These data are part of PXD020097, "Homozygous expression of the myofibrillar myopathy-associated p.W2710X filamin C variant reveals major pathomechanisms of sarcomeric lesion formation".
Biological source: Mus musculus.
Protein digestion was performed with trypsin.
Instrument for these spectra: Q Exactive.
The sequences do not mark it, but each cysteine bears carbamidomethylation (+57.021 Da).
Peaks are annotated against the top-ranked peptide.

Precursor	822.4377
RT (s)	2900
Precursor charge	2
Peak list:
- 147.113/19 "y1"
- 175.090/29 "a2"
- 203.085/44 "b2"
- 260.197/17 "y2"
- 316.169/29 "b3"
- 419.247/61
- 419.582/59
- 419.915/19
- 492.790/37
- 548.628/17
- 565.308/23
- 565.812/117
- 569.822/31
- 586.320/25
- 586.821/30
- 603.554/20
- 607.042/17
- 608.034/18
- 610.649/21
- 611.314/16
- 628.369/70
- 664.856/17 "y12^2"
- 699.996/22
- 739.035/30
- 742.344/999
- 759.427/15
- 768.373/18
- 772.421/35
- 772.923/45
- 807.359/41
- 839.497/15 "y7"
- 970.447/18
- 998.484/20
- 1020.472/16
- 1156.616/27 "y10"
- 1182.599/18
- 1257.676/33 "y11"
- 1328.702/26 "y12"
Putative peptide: AMIATSETHTELVIK
Confidence in the match: very likely
Lower-ranked matches: -
PTMs: none
Elemental formula: C71H122N18O24S
Intensity explained: 12%
Bond coverage: 7 of 14
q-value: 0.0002
From protein: Titin (Ttn, A2ASS6)
Location: 31970-31984
Organism: Mus musculus
Measured neutral mass: 1642.861 Da